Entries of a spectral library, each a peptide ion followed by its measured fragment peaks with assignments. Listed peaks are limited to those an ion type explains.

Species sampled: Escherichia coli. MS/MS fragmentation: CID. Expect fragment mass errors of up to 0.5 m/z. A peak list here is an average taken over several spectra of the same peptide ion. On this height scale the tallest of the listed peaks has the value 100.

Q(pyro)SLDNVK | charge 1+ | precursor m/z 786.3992
343.10 16 y3-NH3
360.20 24 y3
361.30 2 y3+i
427.10 16 b4
428.10 3 b4+i
523.10 15 b5-H2O
541.10 36 b5
542.10 6 b5+i
622.20 9 b6-H2O
640.20 100 b6
641.30 12 b6+i
768.30 34 precursor-H2O
Confidence in the match: 99%

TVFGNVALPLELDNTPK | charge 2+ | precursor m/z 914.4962
600.30 6 b6-H2O
601.30 9 b6-NH3
602.40 3 b6-NH3+i
618.30 7 b6
672.30 9 b7-NH3
785.30 20 b8-NH3
786.40 3 b8-NH3+i
802.30 15 b8
803.30 3 b8+i
814.40 12 y15^2
881.30 4 b9-H2O
1012.50 3 b10
1026.40 100 y9
1027.50 22 y9+i
1139.50 28 y10
1140.50 6 y10+i
1210.50 38 y11
1211.60 11 y11+i
Confidence in the match: 99%

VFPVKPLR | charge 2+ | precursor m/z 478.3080
219.20 6 a2
247.10 4 b2
355.40 100 y6^2
385.40 8 y3
428.90 11 y7^2
513.30 13 y4
514.30 2 y4+i
709.50 28 y6
710.50 7 y6+i
Confidence in the match: 99%

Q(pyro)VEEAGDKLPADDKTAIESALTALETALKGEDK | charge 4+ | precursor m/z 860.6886
448.20 38 y4
540.30 17 b5
689.40 29 y6
760.30 43 y7
774.00 61 y22^3 or y15^2
790.90 21 b15^2
812.30 26 a8
826.70 20 b16^2
838.70 69 y16^2
840.30 22 b8
895.00 52 y17^2
930.80 78 y18^2
953.40 90 b9
954.50 41 b9+i
981.00 100 y19^2
990.50 49 y9
1017.30 18 b30^3 or b20-H2O^2
1026.70 24 b20^2
1103.50 38 y10
1104.60 30 y10+i
1160.30 25 y22^2 or b23-H2O^2
1174.70 19 y11
1236.50 78 b12
1237.50 39 b12+i
1244.10 34 y24^2
1275.60 19 y12
1351.50 41 b13
1352.60 21 b13+i
1479.70 18 b14
Confidence in the match: 99%